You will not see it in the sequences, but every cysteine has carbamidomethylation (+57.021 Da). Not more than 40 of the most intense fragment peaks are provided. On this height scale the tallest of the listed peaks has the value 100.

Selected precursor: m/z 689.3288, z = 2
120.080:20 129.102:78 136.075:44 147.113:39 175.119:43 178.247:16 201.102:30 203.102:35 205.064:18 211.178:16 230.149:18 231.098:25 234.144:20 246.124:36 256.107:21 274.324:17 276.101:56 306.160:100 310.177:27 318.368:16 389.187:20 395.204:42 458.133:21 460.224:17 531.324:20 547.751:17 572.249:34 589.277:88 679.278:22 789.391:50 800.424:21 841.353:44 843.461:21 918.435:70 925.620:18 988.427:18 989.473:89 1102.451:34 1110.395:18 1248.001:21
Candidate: AGM[+15.9949]LAESIPADMR
Est. probability: 99%
Elemental formula: C56H96N16O20S2
Monoisotopic mass: 1376.6428 Da
Intensity explained: 46%
Bonds covered: 7 of 12
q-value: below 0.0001
Precursor neutral mass: 1376.643 Da
Order not fixed by the main ion series: A1-M3, S7-I8, P9-D11
Assigned peaks: {"175.12": "y1", "306.16": "y2", "589.28": "y5", "395.20": "y7²⁺", "918.44": "y8", "989.47": "y9", "276.10": "b3", "389.19": "b4", "460.22": "b5", "789.39": "b8", "572.25": "y5-NH3", "205.06": "internal GM[+15.9949]"}

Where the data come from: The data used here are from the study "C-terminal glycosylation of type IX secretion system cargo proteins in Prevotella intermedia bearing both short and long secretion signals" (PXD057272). Sample: Prevotella intermedia ATCC 25611 = DSM 20706. Recorded for this sample: strain: ATCC 25611; medium: brain-heart infusion and tryptic soy broth with hemin, vitamin K and cysteine; time: 24 h growth. Digestion enzyme: trypsin. Instrument: Orbitrap Fusion Lumos.